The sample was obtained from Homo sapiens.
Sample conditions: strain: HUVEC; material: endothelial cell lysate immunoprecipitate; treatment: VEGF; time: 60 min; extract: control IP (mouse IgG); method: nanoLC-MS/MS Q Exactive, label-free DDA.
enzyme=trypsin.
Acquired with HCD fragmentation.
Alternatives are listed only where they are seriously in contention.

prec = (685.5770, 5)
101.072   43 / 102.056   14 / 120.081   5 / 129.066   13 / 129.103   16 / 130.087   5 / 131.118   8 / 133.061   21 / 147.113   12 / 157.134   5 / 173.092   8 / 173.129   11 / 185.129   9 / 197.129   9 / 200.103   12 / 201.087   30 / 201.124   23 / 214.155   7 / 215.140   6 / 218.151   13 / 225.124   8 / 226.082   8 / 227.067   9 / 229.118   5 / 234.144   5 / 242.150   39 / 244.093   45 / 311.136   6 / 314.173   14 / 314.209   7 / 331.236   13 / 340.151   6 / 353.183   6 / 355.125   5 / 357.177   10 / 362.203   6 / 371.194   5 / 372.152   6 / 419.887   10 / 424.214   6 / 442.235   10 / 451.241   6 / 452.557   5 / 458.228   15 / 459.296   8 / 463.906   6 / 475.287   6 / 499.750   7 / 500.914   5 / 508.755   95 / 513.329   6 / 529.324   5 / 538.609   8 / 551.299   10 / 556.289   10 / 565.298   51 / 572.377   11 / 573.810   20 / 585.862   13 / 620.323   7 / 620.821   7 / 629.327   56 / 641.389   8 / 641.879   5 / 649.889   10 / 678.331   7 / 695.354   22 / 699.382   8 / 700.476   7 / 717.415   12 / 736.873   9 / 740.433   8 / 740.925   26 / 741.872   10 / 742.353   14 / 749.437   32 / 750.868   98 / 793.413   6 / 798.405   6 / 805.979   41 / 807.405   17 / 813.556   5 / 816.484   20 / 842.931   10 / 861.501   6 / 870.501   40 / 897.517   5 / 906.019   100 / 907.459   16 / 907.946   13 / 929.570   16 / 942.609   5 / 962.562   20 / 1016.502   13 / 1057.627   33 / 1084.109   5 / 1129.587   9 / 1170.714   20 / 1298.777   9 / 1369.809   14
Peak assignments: 147.113 is y1; 218.151 is y2; 331.236 is y3; 459.296 is y4; 572.377 is y5; 700.476 is y6; 813.556 is y7; 942.609 is y8; 1057.627 is y9; 529.324 is y9 2+; 1170.714 is y10; 585.862 is y10 2+; 1298.777 is y11; 649.889 is y11 2+; 1369.809 is y12; 749.437 is y13 2+; 805.979 is y14 2+; 870.501 is y15 2+; 906.019 is y16 2+; 962.562 is y17 2+; 1084.109 is y19 2+; 699.382 is b6; 451.241 is b8 2+; 1016.502 is b9; 508.755 is b9 2+; 1129.587 is b10; 565.298 is b10 2+; 629.327 is b11 2+; 419.887 is b11 3+; 458.228 is b12 3+; 750.868 is b13 2+; 500.914 is b13 3+; 807.405 is b14 2+; 538.609 is b14 3+; 842.931 is b15 2+; 907.459 is b16 2+; 129.103 is y1-H2O; 130.087 is y1-NH3; 201.124 is y2-NH3; 314.209 is y3-NH3; 740.433 is y13-H2O 2+; 740.925 is y13-NH3 2+; 861.501 is y15-H2O 2+; 897.517 is y16-NH3 2+; 442.235 is b8-H2O 2+; 499.750 is b9-H2O 2+; 556.289 is b10-H2O 2+; 620.323 is b11-H2O 2+; 620.821 is b11-NH3 2+; 678.331 is b12-NH3 2+; 741.872 is b13-H2O 2+; 742.353 is b13-NH3 2+; 798.405 is b14-H2O 2+; 157.134 is internal IA-CO; 173.092 is internal AE-CO; 185.129 is internal IA; 200.103 is internal QA; 201.087 is internal AE; 214.155 is internal LQ-CO; 229.118 is internal LD; 242.150 is internal LQ; 244.093 is internal QD; 314.173 is internal IAE; 353.183 is internal ELQ-H2O; 357.177 is internal DLQ; 371.194 is internal ELQ; 372.152 is internal QDQ; 101.072 is imm. Q; 102.056 is imm. E
Best candidate: RKLDGETTDLQDQIAELQAQIDELKLQLAK
Conf.: 99%
Modified residues: none; Mass error: +6.7 ppm; Cleavages seen: 23 of 29; Protein: Myosin-10 (MYH10, P35580); Residues: 1058-1087; Protein's organism: Homo sapiens; Measured neutral mass: 3422.849 Da; Order not shown by the fragments: R1-E6